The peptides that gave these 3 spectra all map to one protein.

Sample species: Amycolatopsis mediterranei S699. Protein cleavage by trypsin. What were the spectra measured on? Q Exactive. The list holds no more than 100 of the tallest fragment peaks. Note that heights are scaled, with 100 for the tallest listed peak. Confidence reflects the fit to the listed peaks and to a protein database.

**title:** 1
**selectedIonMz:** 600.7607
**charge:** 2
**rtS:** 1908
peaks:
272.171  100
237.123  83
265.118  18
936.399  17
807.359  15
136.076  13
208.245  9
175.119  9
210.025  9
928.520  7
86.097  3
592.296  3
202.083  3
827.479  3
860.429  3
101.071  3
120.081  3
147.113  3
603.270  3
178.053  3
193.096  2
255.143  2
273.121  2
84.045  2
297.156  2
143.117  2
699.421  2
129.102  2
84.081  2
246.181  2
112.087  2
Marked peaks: 84.045 is Imm-E-H2O, 112.087 is Imm-R-NH3, 120.081 is Imm-F, 136.076 is Imm-Y, 175.119 is y1, 237.123 is a2, 255.143 is y2-NH3, 265.118 is b2, 272.171 is y2, 603.270 is y5, 807.359 is y7, 936.399 is y8
What it could be: {"TYEGFSEDPR": "99%"}

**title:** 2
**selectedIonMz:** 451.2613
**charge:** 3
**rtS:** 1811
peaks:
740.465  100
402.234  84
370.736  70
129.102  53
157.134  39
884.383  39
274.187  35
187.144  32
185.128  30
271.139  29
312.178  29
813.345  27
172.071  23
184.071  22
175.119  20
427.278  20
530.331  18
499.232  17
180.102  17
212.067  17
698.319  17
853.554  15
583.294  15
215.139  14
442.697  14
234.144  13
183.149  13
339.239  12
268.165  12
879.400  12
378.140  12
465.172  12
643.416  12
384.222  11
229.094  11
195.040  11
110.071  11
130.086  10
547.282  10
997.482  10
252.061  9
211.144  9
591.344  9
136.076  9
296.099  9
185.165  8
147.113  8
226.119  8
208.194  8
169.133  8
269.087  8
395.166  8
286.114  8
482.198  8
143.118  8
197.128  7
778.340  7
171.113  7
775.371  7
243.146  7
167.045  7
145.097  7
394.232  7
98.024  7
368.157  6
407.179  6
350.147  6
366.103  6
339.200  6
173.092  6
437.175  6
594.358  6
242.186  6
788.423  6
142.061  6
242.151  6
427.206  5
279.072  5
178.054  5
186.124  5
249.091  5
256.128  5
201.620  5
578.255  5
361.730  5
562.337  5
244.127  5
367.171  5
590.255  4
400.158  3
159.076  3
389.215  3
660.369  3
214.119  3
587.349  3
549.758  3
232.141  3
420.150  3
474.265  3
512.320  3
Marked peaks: 129.102 is y1-H2O, 130.086 is y1-NH3, 147.113 is y1, 201.620 is y4²⁺, 212.067 is b2-NH3, 229.094 is b2, 234.144 is y2, 256.128 is int(PAS), 269.087 is b3-NH3, 271.139 is int(GNV), 286.114 is b3, 339.239 is int(PLK), 361.730 is y7-H2O²⁺, 370.736 is y7²⁺, 384.222 is y4-H2O, 400.158 is b4, 402.234 is y4, 427.278 is y8²⁺, 482.198 is b5-NH3, 499.232 is b5, 512.320 is y5-H2O, 530.331 is y5, 562.337 is y11²⁺, 594.358 is int(PLKPAS), 643.416 is y6, 740.465 is y7, 853.554 is y8
What it could be: {"NNGNVLPLKPASK": "99%"}
Looks chimeric with: LAATLADDGHDVR [z=3] - 175.119 is y1, 185.128 is b2, 274.187 is y2, 389.215 is y3, 583.294 is y5, 698.319 is y6, 813.345 is y7, 884.383 is y8

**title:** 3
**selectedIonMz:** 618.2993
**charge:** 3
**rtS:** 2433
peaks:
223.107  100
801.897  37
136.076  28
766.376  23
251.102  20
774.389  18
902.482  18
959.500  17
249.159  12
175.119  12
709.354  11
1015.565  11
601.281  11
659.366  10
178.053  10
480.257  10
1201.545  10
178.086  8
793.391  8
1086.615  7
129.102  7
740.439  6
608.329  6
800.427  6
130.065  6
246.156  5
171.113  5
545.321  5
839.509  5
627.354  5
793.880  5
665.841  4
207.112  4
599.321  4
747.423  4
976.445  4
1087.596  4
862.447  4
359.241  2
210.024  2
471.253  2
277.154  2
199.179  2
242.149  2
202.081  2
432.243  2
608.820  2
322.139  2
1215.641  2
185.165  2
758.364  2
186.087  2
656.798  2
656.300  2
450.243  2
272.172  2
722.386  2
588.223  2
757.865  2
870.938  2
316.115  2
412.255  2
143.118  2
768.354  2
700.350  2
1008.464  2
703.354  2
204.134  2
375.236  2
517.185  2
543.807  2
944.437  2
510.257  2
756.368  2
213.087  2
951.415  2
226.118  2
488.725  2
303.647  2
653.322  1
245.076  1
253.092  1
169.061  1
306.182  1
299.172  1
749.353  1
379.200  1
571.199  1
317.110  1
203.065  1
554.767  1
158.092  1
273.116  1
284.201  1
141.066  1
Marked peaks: 136.076 is Imm-Y, 158.092 is y1-NH3, 175.119 is y1, 186.087 is int(AN), 202.081 is int(NS), 203.065 is int(SD), 223.107 is a2, 245.076 is int(DE), 246.156 is y2, 251.102 is b2, 316.115 is int(DEA), 317.110 is int(NSD), 322.139 is b3, 359.241 is y3, 471.253 is int(LKDN), 543.807 is y9²⁺, 545.321 is y4, 599.321 is y10-H2O²⁺, 608.329 is y10²⁺, 659.366 is y5, 665.841 is y11²⁺, 700.350 is y12-H2O²⁺, 709.354 is y12²⁺, 756.368 is y6-H2O, 757.865 is y13-NH3²⁺, 758.364 is y13-NH3²⁺ M+1, 766.376 is y13²⁺, 774.389 is y6, 793.391 is y14-NH3²⁺, 801.897 is y14²⁺, 902.482 is y7, 951.415 is b9, 1015.565 is y8, 1086.615 is y9, 1215.641 is y10
What it could be: {"SYANSDEALKDNWLAR": "99%"}
Looks chimeric with: IYPDTTILDGK [z=2] - 204.134 is y2, 277.154 is b2, 432.243 is y4, 747.423 is y7, 862.447 is y8, 959.500 is y9

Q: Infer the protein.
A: Beta-glucosidase (RAM_38915, A0A9R0P4S3).

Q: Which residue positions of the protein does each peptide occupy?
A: TYEGFSEDPR (209-218), SYANSDEALKDNWLAR (414-429), NNGNVLPLKPASK (441-453).

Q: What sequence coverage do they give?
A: 39 of 862 residues (5%).